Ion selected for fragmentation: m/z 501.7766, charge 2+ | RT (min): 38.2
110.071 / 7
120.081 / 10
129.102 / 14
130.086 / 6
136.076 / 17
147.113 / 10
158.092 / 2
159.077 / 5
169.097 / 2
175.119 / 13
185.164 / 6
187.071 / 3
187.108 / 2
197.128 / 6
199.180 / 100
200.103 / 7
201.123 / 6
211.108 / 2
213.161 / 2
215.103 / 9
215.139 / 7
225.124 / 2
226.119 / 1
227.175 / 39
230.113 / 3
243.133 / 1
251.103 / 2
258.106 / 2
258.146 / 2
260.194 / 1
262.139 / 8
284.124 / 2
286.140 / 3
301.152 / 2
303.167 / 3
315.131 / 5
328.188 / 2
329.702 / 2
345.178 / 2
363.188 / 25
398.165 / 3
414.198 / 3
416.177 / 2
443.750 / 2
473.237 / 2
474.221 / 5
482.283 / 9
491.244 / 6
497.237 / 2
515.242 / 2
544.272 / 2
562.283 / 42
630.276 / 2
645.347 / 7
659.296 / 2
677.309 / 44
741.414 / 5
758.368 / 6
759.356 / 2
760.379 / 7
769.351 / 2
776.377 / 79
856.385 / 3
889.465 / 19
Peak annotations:
- 147.113: y1 +K
- 262.139: y2 +D
- 363.188: y3 +T
- 491.244: y4 +Q
- 562.283: y5 +A
- 677.309: y6 +D
- 776.377: y7 +V
- 889.465: y8 +L
- 227.175: b2 +LL
- 741.414: b7
- 129.102: y1-18
- 130.086: y1-17
- 345.178: y3-18
- 473.237: y4-18
- 474.221: y4-17
- 544.272: y5-18
- 659.296: y6-18
- 758.368: y7-18
- 759.356: y7-17
- 199.180: a2
- 159.077: int. DA-28
- 185.164: int. LV-28
- 187.071: int. DA
- 187.108: int. VD-28
- 200.103: int. AQ
- 213.161: int. LV
- 215.103: int. VD
- 230.113: int. QT
- 286.140: int. VDA
- 301.152: int. AQT
- 315.131: int. DAQ
- 328.188: int. LVD
- 414.198: int. VDAQ
- 416.177: int. DAQT
Peptide candidates:
#1 LLVDAQTDK, firm
Elemental formula: C43H75N11O16
Intensity explained: 79%
Backbone bonds with an ion: 8 of 8
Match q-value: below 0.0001
From protein: Glutathione reductase (A0A3Q7I8A0)
Protein positions: 423-431

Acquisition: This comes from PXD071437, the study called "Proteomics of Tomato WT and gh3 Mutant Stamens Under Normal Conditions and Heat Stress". The material is from Solanum lycopersicum. Sample details: strain: Micro-Tom; material: stamens from 10 mm floral buds. Cleavage enzyme: trypsin. Instrument | Q Exactive.